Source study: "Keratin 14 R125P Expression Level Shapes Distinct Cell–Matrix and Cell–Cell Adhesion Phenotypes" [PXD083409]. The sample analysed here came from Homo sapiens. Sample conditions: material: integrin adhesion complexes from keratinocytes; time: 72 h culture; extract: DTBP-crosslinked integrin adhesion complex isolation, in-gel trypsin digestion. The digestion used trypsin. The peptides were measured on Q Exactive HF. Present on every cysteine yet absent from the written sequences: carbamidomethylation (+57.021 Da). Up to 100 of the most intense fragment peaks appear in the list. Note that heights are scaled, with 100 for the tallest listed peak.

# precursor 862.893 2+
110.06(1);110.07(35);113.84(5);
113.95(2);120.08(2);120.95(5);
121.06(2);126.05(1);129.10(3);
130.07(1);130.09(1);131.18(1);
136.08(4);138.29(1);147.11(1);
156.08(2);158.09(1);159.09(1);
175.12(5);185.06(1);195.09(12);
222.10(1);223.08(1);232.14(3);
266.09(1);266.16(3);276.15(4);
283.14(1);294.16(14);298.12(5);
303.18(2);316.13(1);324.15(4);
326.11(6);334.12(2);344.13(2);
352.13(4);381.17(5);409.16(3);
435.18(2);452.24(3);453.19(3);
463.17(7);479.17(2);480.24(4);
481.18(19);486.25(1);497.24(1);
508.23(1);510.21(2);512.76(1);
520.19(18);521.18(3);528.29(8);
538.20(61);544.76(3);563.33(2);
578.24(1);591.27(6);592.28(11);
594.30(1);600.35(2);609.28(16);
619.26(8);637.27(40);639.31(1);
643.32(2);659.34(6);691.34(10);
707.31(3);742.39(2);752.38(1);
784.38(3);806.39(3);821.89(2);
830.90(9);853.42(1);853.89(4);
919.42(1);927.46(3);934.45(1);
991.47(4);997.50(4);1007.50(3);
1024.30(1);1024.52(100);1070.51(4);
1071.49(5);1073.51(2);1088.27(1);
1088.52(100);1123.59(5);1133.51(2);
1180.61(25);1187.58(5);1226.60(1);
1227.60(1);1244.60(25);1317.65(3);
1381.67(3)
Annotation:
imm. H	110.07
y1-NH3+	158.09
imm. W	159.09
y1+	175.12
int(HG)	195.09
y2+	232.14
int(PGQ)	283.14
int(HGV)	294.16
y3+	303.18
a2+	316.13
int(WH)	324.15
b2-H2O+	326.11
b2+	344.13
int(WHG)	381.17
a3+	453.19
b3-H2O+	463.17
b3+	481.18
int(PGQVD)	497.24
a4+	510.21
y11-CH4SO++	512.76
b4-H2O+	520.19
y6-CH4SO+	528.29
b4+	538.20
y11++	544.76
y6+	592.28
y12++	594.30
a5+	609.28
b5-H2O+	619.26
b5+	637.27
y7-CH4SO+	643.32
y14-CH4SO++	659.34
y14++	691.34
y7+	707.31
y15++	784.38
y8+	806.39
p-CH4SO++	830.90
p-H2O++	853.89
b8+	919.42
y10-CH4SO+	927.46
y9+	934.45
y10+	991.47
y11-CH4SO+	1024.52
y11-H2O+	1070.51
y11-NH3+	1071.49
y11+	1088.52
y12-CH4SO+	1123.59
b10+	1133.51
y13-CH4SO+	1180.61
y12+	1187.58
y13-H2O+	1226.60
y13-NH3+	1227.60
y13+	1244.60
y14+	1381.67
What it could be:
1. (+42.01)-DWHGVPGQVDAAM(+15.99)AGR - medium